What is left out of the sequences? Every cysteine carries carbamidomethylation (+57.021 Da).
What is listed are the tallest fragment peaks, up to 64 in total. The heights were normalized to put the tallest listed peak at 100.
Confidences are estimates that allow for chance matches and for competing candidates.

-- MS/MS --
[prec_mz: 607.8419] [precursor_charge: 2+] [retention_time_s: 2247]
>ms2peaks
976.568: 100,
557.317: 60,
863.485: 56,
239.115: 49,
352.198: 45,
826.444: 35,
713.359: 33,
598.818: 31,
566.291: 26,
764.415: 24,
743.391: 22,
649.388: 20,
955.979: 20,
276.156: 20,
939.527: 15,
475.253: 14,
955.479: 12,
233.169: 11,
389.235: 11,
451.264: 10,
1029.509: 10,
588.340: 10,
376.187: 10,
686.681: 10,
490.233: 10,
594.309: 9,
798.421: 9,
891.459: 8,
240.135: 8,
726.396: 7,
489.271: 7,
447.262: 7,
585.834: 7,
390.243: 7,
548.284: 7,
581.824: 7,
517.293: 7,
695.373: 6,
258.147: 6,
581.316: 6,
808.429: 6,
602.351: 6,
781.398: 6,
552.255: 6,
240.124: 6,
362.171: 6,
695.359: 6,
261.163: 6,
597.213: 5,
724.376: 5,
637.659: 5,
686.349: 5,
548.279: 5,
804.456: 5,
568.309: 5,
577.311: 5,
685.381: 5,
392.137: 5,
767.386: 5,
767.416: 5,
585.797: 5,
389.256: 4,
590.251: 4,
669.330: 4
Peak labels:
* 276.16 = y2 +EK
* 389.24 = y3 +L
* 649.39 = y5 +FL
* 764.42 = y6 +D
* 863.49 = y7 +V
* 976.57 = y8 +L
* 557.32 = y9^2 +H
* 239.12 = b2 +TH
* 352.20 = b3 +L
* 451.26 = b4 +V
* 566.29 = b5 +D
* 713.36 = b6 +F
* 826.44 = b7 +L
* 939.53 = b8 +L
* 258.15 = y2-18
* 548.28 = b5-18
* 808.43 = b7-18
* 362.17 = VDF internal
* 376.19 = DFL internal
* 475.25 = LVDF internal
* 489.27 = DFLL internal
Best match: THLVDFLLEK (98%)
Modifications: none
Chemical formula: C57H91N13O16
Monoisotopic mass: 1213.6707 Da
Backbone bonds with an ion: 8 of 9
Residues the ladder does not order: E9-K10

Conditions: The sample comes from Flavobacterium sp. F52. Experimental condition: strain: DSM2064 (UW101); material: whole cells; medium: minimal A medium with xyloglucan. Proteins were cut into peptides with trypsin. Data were collected on Orbitrap Fusion.